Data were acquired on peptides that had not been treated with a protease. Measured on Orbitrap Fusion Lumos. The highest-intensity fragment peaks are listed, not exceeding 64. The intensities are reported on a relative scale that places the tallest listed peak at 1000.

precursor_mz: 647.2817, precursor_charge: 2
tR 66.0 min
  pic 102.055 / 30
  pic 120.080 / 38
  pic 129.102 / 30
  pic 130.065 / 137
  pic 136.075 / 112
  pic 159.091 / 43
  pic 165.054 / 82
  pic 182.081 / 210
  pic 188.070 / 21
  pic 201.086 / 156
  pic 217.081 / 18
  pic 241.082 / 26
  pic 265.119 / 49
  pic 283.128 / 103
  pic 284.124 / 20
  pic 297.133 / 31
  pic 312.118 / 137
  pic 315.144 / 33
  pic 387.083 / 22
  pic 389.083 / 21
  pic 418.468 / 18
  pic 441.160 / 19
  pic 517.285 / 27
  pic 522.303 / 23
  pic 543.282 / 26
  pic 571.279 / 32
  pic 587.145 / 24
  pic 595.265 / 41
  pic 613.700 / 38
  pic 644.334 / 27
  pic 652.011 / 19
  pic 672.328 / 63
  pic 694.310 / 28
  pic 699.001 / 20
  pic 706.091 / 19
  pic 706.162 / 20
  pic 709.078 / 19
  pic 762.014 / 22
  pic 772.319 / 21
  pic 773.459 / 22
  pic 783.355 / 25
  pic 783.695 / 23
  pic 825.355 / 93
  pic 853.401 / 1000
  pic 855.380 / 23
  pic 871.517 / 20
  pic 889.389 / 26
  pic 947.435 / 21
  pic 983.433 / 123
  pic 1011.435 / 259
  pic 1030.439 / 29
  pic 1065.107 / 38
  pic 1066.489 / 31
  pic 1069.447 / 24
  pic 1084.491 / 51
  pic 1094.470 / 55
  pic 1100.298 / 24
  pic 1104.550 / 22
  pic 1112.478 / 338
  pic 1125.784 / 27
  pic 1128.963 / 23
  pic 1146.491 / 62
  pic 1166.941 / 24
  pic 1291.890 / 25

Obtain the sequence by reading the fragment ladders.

The 2+ precursor ion, m/z 647.2817, has neutral mass 1292.549 Da.

Take water plus a proton (19.018) as the start and read the y series from the C-terminus:
y1 182.081: +163.063 = Y
y2 283.128: +101.047 = T
y ion 853.401: +570.273 = unidentified residues
What remains between the final y ion and the whole peptide (MH+)? 440.16 = unidentified residues

b series, N-terminal end first, starting from the mass of a proton (1.007):
b2 241.082: +240.075 = a gap that may be C + H (this step gives no order)
b3 312.118: +71.036 = A
b4 441.160: +129.042 = E
b6 694.310: +253.150 = a gap that may be P + R (this step gives no order)
b7 825.355: +131.045 = M
b8 1011.435: +186.080 = W
b9 1112.478: +101.043 = T
Step from the last b ion to MH+ less water: 163.07 = Y

So far the sequence reads [gap 240.075]AE[gap 253.150]MWTY, with masses in place of the unread parts.

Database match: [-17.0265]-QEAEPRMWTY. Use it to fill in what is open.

[-17.0265]-QE accounts for the 240.075 gap (calc. 240.075).
PR accounts for the 253.150 gap (calc. 253.154).
Whole peptide: calculated 1292.550 Da, measured 1292.549.

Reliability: confident
Fragment annotation: 182.081 is y1, 283.128 is y2, 853.401 is y6, 241.082 is b2, 312.118 is b3, 441.160 is b4, 694.310 is b6, 825.355 is b7, 1011.435 is b8, 1112.478 is b9, 265.119 is y2-H2O, 1094.470 is b9-H2O, 284.124 is a3, 983.433 is a8, 1084.491 is a9, 201.086 is int. EA, 571.279 is int. PRMW, 672.328 is int. PRMWT, 102.055 is imm. E, 136.075 is imm. Y, 159.091 is imm. W